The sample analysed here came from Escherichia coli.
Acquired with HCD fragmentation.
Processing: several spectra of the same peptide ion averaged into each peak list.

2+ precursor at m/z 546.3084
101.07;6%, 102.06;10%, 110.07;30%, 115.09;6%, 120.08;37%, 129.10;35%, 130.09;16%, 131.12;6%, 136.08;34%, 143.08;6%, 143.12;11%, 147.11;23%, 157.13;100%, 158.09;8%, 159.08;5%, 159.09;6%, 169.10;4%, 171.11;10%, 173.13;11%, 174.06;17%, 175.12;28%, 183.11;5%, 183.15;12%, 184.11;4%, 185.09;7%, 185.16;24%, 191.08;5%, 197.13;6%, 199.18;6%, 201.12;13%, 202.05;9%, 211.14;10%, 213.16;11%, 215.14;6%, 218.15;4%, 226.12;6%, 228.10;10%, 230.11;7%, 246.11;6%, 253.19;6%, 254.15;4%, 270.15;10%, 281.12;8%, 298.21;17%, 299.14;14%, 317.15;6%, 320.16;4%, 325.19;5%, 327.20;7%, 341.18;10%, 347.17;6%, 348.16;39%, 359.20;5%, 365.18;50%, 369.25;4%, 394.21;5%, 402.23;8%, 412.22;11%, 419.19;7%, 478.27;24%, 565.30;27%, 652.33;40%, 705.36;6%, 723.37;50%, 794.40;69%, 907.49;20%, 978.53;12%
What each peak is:
147.11,y1+
365.18,y2+
478.27,y3+
565.30,y4+
652.33,y5+
723.37,y6+
794.40,y7+
907.49,y8+
978.53,y9+
298.21,b3+
369.25,b4+
129.10,y1-H2O+
130.09,y1-NH3+
347.17,y2-H2O+
348.16,y2-NH3+
705.36,y6-H2O+
157.13,a2+
115.09,internal AA-CO
143.08,internal AA
159.08,internal AS
173.13,internal SL-CO
183.11,internal SL-H2O
201.12,internal SL
228.10,internal ASS-H2O
230.11,internal AAS
246.11,internal ASS
317.15,internal AASS
327.20,internal AIAA
359.20,internal ASSL
419.19,internal SLW[Dioxidation]
159.09,immonium W
Best candidate: LAIAASSLW[Dioxidation]K [very high, 99%]
Calculated mass: 1090.6023 Da | Intensity explained: 62% | Cleavages seen: 9 of 9 | Protein match: Periplasmic oligopeptide-binding protein OppA (oppA, P23843) | Species: Escherichia coli | Stretches of unproven order: none